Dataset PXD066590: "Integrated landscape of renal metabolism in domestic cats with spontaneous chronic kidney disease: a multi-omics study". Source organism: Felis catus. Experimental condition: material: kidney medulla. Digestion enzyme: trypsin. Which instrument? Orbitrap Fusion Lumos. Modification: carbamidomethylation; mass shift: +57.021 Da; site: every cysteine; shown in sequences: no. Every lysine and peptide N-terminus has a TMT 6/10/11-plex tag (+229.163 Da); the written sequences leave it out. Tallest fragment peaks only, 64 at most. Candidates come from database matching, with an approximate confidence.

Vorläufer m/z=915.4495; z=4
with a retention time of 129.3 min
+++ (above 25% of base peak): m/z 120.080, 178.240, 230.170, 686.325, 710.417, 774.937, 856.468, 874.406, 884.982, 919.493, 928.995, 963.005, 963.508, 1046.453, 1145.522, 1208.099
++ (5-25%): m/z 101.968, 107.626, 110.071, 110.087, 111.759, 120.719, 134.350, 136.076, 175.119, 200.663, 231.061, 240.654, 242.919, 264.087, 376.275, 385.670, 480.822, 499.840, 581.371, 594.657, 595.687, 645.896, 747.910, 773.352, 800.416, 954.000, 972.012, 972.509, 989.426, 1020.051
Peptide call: AIKQVYEEEYGSSLEDDVVGDTSGYYQR, probability 0.99
Modified residues: only the fixed ones; Formula: C155[13C]8H246N36[15N]2O57; Calculated mass: 3657.7728 Da; Precursor error: -1.1 ppm; Intensity explained: 72%; Cleavages seen: 16 of 27; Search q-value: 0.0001; Order not fixed by the main ion series: A1-V5, L14-D17, G24-Q27
Matched peaks: 136.076 (Imm-Y), 175.119 (y_1), 230.170 (tag ion), 231.061 (internal-DD), 499.840 (b_5²⁺), 581.371 (b_6²⁺), 645.896 (b_7²⁺), 686.325 (y_5), 710.417 (b_8²⁺), 773.352 (y_6), 774.937 (b_9²⁺), 856.468 (b_10²⁺), 874.406 (y_7), 884.982 (b_11²⁺), 919.493 (b_12-H2O²⁺), 963.005 (b_13-H2O²⁺), 963.508 (b_13-H2O²⁺ 13C), 972.012 (b_13²⁺), 972.509 (b_13²⁺ 13C), 989.426 (y_8), 1046.453 (y_9), 1145.522 (y_10), 1208.099 (b_17²⁺)